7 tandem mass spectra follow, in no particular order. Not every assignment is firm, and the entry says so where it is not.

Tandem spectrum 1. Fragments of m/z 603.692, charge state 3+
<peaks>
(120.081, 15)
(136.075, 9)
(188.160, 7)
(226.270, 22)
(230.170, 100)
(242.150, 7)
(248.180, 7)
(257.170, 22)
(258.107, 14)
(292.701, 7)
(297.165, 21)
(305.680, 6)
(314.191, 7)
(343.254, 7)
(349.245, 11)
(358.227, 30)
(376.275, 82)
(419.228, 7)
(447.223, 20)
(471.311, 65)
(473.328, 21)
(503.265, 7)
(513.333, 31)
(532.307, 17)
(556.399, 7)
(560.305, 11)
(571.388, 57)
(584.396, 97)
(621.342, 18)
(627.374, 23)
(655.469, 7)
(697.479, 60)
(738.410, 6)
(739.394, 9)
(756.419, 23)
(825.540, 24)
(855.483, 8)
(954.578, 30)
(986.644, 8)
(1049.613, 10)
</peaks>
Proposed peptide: [TMT6plex]-QLLLQEVENHK[TMT6plex] [confident, 99%]
Calculated monoisotopic mass: 1808.0562 Da
Peak annotations:
<peaks>
(120.081, 15) = unassigned
(136.075, 9) = unassigned
(188.160, 7) = unassigned
(226.270, 22) = unassigned
(230.170, 100) = whole tag
(242.150, 7) = LQ internal
(248.180, 7) = unassigned
(257.170, 22) = y2++
(258.107, 14) = QE internal
(292.701, 7) = unassigned
(297.165, 21) = unassigned
(305.680, 6) = y3-NH3++
(314.191, 7) = y3++
(343.254, 7) = unassigned
(349.245, 11) = unassigned
(358.227, 30) = b1+
(376.275, 82) = y1+
(419.228, 7) = unassigned
(447.223, 20) = unassigned
(471.311, 65) = b2+
(473.328, 21) = unassigned
(503.265, 7) = unassigned
(513.333, 31) = y2+
(532.307, 17) = unassigned
(556.399, 7) = a3+
(560.305, 11) = unassigned
(571.388, 57) = unassigned
(584.396, 97) = b3+
(621.342, 18) = unassigned
(627.374, 23) = y3+
(655.469, 7) = unassigned
(697.479, 60) = b4+
(738.410, 6) = y4-H2O+
(739.394, 9) = y4-NH3+
(756.419, 23) = y4+
(825.540, 24) = b5+
(855.483, 8) = y5+
(954.578, 30) = b6+
(986.644, 8) = unassigned
(1049.613, 10) = unassigned
</peaks>

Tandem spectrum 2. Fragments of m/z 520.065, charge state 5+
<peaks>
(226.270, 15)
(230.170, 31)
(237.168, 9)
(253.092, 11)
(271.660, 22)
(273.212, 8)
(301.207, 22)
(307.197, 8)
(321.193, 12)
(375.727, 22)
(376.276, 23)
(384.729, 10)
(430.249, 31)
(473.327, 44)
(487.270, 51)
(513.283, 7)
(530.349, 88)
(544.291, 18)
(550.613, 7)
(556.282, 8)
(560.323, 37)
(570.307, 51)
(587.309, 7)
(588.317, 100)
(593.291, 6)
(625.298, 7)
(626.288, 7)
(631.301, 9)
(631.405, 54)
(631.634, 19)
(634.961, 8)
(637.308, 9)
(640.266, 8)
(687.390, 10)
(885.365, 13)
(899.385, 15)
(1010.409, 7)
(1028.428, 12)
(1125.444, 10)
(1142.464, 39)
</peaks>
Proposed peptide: [TMT6plex]-AEGTVNEGRPESDAADHTGPK[TMT6plex] [confident, 99%]
Calculated monoisotopic mass: 2595.2931 Da
Peak annotations:
<peaks>
(226.270, 15) = unassigned
(230.170, 31) = whole tag
(237.168, 9) = y2++
(253.092, 11) = DH internal
(271.660, 22) = unassigned
(273.212, 8) = a1+
(301.207, 22) = b1+
(307.197, 8) = y4-H2O++
(321.193, 12) = unassigned
(375.727, 22) = y5-H2O++
(376.276, 23) = y1+
(384.729, 10) = y5++
(430.249, 31) = b2+
(473.327, 44) = y2+
(487.270, 51) = b3+
(513.283, 7) = y8++
(530.349, 88) = y3+
(544.291, 18) = unassigned
(550.613, 7) = unassigned
(556.282, 8) = y14+++
(560.323, 37) = a4+
(570.307, 51) = b4-H2O+
(587.309, 7) = unassigned
(588.317, 100) = b4+
(593.291, 6) = unassigned
(625.298, 7) = unassigned
(626.288, 7) = unassigned
(631.301, 9) = unassigned
(631.405, 54) = unassigned
(631.634, 19) = unassigned
(634.961, 8) = unassigned
(637.308, 9) = y16+++
(640.266, 8) = unassigned
(687.390, 10) = b5+
(885.365, 13) = unassigned
(899.385, 15) = unassigned
(1010.409, 7) = unassigned
(1028.428, 12) = unassigned
(1125.444, 10) = unassigned
(1142.464, 39) = unassigned
</peaks>

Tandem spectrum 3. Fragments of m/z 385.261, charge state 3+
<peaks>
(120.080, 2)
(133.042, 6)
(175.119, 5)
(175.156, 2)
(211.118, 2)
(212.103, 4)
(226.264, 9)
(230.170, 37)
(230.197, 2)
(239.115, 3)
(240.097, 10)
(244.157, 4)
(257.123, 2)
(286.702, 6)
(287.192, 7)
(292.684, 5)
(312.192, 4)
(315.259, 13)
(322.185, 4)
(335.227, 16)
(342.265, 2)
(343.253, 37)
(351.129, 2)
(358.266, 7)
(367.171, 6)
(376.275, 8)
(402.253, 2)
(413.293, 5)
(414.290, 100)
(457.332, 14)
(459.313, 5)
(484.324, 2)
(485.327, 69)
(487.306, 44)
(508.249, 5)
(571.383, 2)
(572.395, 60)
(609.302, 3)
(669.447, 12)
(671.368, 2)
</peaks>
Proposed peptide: [TMT6plex]-AAIPVPK[TMT6plex] [possible, 55%]
Peak annotations:
<peaks>
(120.080, 2) = unassigned
(133.042, 6) = unassigned
(175.119, 5) = unassigned
(175.156, 2) = unassigned
(211.118, 2) = unassigned
(212.103, 4) = unassigned
(226.264, 9) = unassigned
(230.170, 37) = whole tag
(230.197, 2) = unassigned
(239.115, 3) = unassigned
(240.097, 10) = unassigned
(244.157, 4) = unassigned
(257.123, 2) = unassigned
(286.702, 6) = y3++
(287.192, 7) = unassigned
(292.684, 5) = unassigned
(312.192, 4) = unassigned
(315.259, 13) = unassigned
(322.185, 4) = unassigned
(335.227, 16) = y4++
(342.265, 2) = unassigned
(343.253, 37) = unassigned
(351.129, 2) = unassigned
(358.266, 7) = y1-H2O+
(367.171, 6) = unassigned
(376.275, 8) = y1+
(402.253, 2) = unassigned
(413.293, 5) = unassigned
(414.290, 100) = unassigned
(457.332, 14) = a3+
(459.313, 5) = unassigned
(484.324, 2) = unassigned
(485.327, 69) = b3+
(487.306, 44) = unassigned
(508.249, 5) = unassigned
(571.383, 2) = unassigned
(572.395, 60) = y3+
(609.302, 3) = unassigned
(669.447, 12) = y4+
(671.368, 2) = unassigned
</peaks>

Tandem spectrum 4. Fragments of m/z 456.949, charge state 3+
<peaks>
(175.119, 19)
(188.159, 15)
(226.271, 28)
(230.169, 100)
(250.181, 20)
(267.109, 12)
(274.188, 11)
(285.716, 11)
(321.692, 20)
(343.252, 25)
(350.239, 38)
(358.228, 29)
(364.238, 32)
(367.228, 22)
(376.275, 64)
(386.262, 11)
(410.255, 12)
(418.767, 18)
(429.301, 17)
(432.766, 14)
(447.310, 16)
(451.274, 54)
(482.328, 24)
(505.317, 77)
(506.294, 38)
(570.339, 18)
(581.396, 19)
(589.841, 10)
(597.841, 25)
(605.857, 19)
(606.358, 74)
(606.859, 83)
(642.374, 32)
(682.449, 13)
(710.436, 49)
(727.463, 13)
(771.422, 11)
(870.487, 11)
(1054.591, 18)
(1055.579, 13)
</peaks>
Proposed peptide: [TMT6plex]-LRVEHEK[TMT6plex] [confident, 99%]
Calculated monoisotopic mass: 1367.8291 Da
Peak annotations:
<peaks>
(175.119, 19) = unassigned
(188.159, 15) = unassigned
(226.271, 28) = unassigned
(230.169, 100) = whole tag
(250.181, 20) = b2++
(267.109, 12) = EH internal
(274.188, 11) = unassigned
(285.716, 11) = unassigned
(321.692, 20) = y3++
(343.252, 25) = b1+
(350.239, 38) = unassigned
(358.228, 29) = unassigned
(364.238, 32) = b4++
(367.228, 22) = unassigned
(376.275, 64) = y1+
(386.262, 11) = unassigned
(410.255, 12) = unassigned
(418.767, 18) = unassigned
(429.301, 17) = unassigned
(432.766, 14) = b5++
(447.310, 16) = unassigned
(451.274, 54) = prec-NH3+++
(482.328, 24) = b2-NH3+
(505.317, 77) = y2+
(506.294, 38) = unassigned
(570.339, 18) = unassigned
(581.396, 19) = b3-NH3+
(589.841, 10) = unassigned
(597.841, 25) = unassigned
(605.857, 19) = unassigned
(606.358, 74) = unassigned
(606.859, 83) = unassigned
(642.374, 32) = y3+
(682.449, 13) = unassigned
(710.436, 49) = b4-NH3+
(727.463, 13) = b4+
(771.422, 11) = y4+
(870.487, 11) = y5+
(1054.591, 18) = unassigned
(1055.579, 13) = unassigned
</peaks>

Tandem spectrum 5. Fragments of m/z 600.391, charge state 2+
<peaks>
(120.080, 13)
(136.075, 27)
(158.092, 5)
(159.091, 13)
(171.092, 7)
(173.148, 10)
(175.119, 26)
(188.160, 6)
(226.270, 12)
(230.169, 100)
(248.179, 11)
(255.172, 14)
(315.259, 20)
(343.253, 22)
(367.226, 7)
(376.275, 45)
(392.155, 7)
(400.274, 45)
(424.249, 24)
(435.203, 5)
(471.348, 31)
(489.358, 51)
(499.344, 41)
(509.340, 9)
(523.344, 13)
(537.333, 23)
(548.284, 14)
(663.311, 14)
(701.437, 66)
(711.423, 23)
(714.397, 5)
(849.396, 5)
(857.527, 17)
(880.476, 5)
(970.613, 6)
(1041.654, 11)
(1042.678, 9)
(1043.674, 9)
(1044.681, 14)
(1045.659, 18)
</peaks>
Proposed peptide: [TMT6plex]-IGVPDIK[TMT6plex] [confident, 99%]
Calculated monoisotopic mass: 1198.7691 Da
Peak annotations:
<peaks>
(120.080, 13) = unassigned
(136.075, 27) = unassigned
(158.092, 5) = unassigned
(159.091, 13) = unassigned
(171.092, 7) = unassigned
(173.148, 10) = unassigned
(175.119, 26) = unassigned
(188.160, 6) = unassigned
(226.270, 12) = unassigned
(230.169, 100) = whole tag
(248.179, 11) = unassigned
(255.172, 14) = unassigned
(315.259, 20) = a1+
(343.253, 22) = b1+
(367.226, 7) = unassigned
(376.275, 45) = y1+
(392.155, 7) = unassigned
(400.274, 45) = b2+
(424.249, 24) = unassigned
(435.203, 5) = unassigned
(471.348, 31) = a3+
(489.358, 51) = y2+
(499.344, 41) = b3+
(509.340, 9) = unassigned
(523.344, 13) = unassigned
(537.333, 23) = unassigned
(548.284, 14) = unassigned
(663.311, 14) = unassigned
(701.437, 66) = y4+
(711.423, 23) = b5+
(714.397, 5) = unassigned
(849.396, 5) = unassigned
(857.527, 17) = y6+
(880.476, 5) = unassigned
(970.613, 6) = unassigned
(1041.654, 11) = unassigned
(1042.678, 9) = unassigned
(1043.674, 9) = unassigned
(1044.681, 14) = unassigned
(1045.659, 18) = unassigned
</peaks>

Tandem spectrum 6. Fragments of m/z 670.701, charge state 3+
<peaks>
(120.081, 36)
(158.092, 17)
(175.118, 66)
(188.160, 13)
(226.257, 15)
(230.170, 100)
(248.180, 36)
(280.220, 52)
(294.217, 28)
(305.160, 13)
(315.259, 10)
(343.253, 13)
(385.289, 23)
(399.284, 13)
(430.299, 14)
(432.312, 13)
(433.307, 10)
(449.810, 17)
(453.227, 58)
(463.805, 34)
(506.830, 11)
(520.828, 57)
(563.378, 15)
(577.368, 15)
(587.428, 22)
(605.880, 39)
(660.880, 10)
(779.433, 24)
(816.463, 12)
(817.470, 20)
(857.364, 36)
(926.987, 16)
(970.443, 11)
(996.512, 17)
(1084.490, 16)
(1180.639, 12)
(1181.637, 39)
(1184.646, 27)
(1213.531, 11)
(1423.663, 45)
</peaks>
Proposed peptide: [TMT6plex]-K[TMT6plex]PLENLGMTDMFR [confident, 99%]
Calculated monoisotopic mass: 2009.0844 Da
Peak annotations:
<peaks>
(120.081, 36) = F immonium
(158.092, 17) = y1-NH3+
(175.118, 66) = y1+
(188.160, 13) = unassigned
(226.257, 15) = unassigned
(230.170, 100) = whole tag
(248.180, 36) = unassigned
(280.220, 52) = unassigned
(294.217, 28) = b1++
(305.160, 13) = y2-NH3+
(315.259, 10) = unassigned
(343.253, 13) = unassigned
(385.289, 23) = unassigned
(399.284, 13) = b3++
(430.299, 14) = unassigned
(432.312, 13) = unassigned
(433.307, 10) = unassigned
(449.810, 17) = unassigned
(453.227, 58) = y3+
(463.805, 34) = b4++
(506.830, 11) = unassigned
(520.828, 57) = b5++
(563.378, 15) = unassigned
(577.368, 15) = b6++
(587.428, 22) = b1+
(605.880, 39) = b7++
(660.880, 10) = unassigned
(779.433, 24) = b10++
(816.463, 12) = unassigned
(817.470, 20) = unassigned
(857.364, 36) = y7+
(926.987, 16) = unassigned
(970.443, 11) = y8+
(996.512, 17) = unassigned
(1084.490, 16) = y9+
(1180.639, 12) = unassigned
(1181.637, 39) = unassigned
(1184.646, 27) = unassigned
(1213.531, 11) = y10+
(1423.663, 45) = y12+
</peaks>

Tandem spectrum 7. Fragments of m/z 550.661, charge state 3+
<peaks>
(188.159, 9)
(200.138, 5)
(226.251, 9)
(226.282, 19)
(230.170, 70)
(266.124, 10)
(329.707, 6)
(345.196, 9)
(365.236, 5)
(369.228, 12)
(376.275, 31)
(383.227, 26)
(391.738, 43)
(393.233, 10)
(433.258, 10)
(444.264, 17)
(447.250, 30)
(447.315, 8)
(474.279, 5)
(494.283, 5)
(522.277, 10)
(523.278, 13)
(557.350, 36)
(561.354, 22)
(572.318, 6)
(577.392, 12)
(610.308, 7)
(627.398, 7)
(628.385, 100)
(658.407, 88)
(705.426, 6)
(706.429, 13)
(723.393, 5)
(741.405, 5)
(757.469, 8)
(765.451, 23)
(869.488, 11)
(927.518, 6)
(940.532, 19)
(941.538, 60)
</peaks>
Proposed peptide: [TMT6plex]-DVLAHQVPNAK[TMT6plex] [confident, 99%]
Calculated monoisotopic mass: 1648.9666 Da
Peak annotations:
<peaks>
(188.159, 9) = unassigned
(200.138, 5) = unassigned
(226.251, 9) = unassigned
(226.282, 19) = unassigned
(230.170, 70) = whole tag
(266.124, 10) = HQ internal
(329.707, 6) = y4++
(345.196, 9) = b1+
(365.236, 5) = unassigned
(369.228, 12) = unassigned
(376.275, 31) = y1+
(383.227, 26) = b5++
(391.738, 43) = unassigned
(393.233, 10) = unassigned
(433.258, 10) = unassigned
(444.264, 17) = b2+
(447.250, 30) = b6++
(447.315, 8) = y2+
(474.279, 5) = unassigned
(494.283, 5) = unassigned
(522.277, 10) = unassigned
(523.278, 13) = unassigned
(557.350, 36) = b3+
(561.354, 22) = y3+
(572.318, 6) = unassigned
(577.392, 12) = unassigned
(610.308, 7) = unassigned
(627.398, 7) = unassigned
(628.385, 100) = b4+
(658.407, 88) = y4+
(705.426, 6) = unassigned
(706.429, 13) = unassigned
(723.393, 5) = unassigned
(741.405, 5) = unassigned
(757.469, 8) = y5+
(765.451, 23) = b5+
(869.488, 11) = unassigned
(927.518, 6) = unassigned
(940.532, 19) = unassigned
(941.538, 60) = unassigned
</peaks>

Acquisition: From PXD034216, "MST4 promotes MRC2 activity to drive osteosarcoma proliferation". Derived from Homo sapiens. Conditions of this sample: strain: SaOS-2; material: osteosarcoma cells; tmt mix: MST4 overexpression and empty vector control, three replicates each. Protease used: trypsin. Spectra from Orbitrap Fusion, fragmentation method HCD.